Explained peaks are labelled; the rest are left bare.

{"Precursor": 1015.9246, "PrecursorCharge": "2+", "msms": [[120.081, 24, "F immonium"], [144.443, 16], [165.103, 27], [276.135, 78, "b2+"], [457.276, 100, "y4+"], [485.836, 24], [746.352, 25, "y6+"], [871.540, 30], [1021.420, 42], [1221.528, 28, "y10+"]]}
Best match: FQMM(ox)QQTVC(cam)DEC(cam)PNVK
Conf.: weak
Alternative assignments: FQM(ox)MQQTVC(cam)DEC(cam)PNVK - very weak
Precursor neutral mass: 2029.835 Da

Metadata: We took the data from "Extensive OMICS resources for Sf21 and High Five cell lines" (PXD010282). Organisms in this study: Spodoptera frugiperda and Trichoplusia ni. The sample: strain: High Five; material: cells; extract: tryptic peptides, high pH reversed-phase prefractionated; method: MaxQuant Andromeda peak list, HCD FTMS. The proteins had been digested by trypsin. Peaks come from MaxQuant's processed lists, in which most multiply charged fragments are given as 1+.